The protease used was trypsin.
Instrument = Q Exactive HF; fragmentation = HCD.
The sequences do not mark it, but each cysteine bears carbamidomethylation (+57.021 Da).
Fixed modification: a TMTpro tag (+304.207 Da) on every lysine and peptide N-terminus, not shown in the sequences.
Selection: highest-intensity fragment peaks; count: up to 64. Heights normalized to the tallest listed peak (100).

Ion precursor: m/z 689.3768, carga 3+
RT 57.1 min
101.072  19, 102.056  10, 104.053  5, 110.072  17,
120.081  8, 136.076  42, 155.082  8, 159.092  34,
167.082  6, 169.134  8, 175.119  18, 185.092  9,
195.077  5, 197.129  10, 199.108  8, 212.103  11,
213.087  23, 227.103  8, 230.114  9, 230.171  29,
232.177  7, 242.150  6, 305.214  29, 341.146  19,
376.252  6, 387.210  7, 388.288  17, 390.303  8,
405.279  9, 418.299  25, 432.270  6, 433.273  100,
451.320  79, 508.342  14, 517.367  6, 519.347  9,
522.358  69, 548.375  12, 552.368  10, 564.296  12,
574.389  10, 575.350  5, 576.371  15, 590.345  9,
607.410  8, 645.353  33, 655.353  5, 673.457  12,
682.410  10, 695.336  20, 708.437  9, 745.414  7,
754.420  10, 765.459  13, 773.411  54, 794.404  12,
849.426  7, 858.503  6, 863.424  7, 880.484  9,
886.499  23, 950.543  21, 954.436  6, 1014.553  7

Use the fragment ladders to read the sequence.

A neutral mass of 2065.109 Da follows from the precursor at m/z 689.3768 with charge 3+.

From a start of water plus a proton (19.018), the y ions read from the C-terminal end:
y1 451.320: +432.302 = K(+304.21)
y2 522.358: +71.038 = A
y3 708.437: +186.079 = W
y4 765.459: +57.022 = G
y5 880.484: +115.025 = D
End of the y ladder to MH+: 1185.63 = an unread stretch

For the b series, read from the N-terminus and start from a proton (1.007):
b1 433.273: +432.266 = Q with the terminal +304.21
b3 645.353: +212.080 = maybe D + P; order not shown
b4 773.411: +128.058 = Q
b5 886.499: +113.088 = L/I
b6 1014.553: +128.054 = Q

Between the cleavages of b 1014.553 and y 880.484, by the precursor mass: 172.09 = maybe A + T; order not shown

These singly charged ions give only part of the sequence: Q(212.080 Da)QLQ(172.09 Da)DGWAK. Each L may be isoleucine.

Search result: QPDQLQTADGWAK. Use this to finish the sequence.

Gap 212.080 -> PD (212.080)
Gap 172.09 -> TA (172.085)
Calculated mass 2065.109 Da; observed 2065.109 Da.

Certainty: 99%
Ion assignments:
451.320	y1
522.358	y2
708.437	y3
765.459	y4
880.484	y5
433.273	b1
645.353	b3
773.411	b4
886.499	b5
1014.553	b6
405.279	a1
745.414	a4
858.503	a5
185.092	internal-PD-CO
212.103	internal-QT-H2O
213.087	internal-PD
230.114	internal-QT
242.150	internal-QL
341.146	internal-PDQ
101.072	immonium Q
159.092	immonium W
305.214	intact tag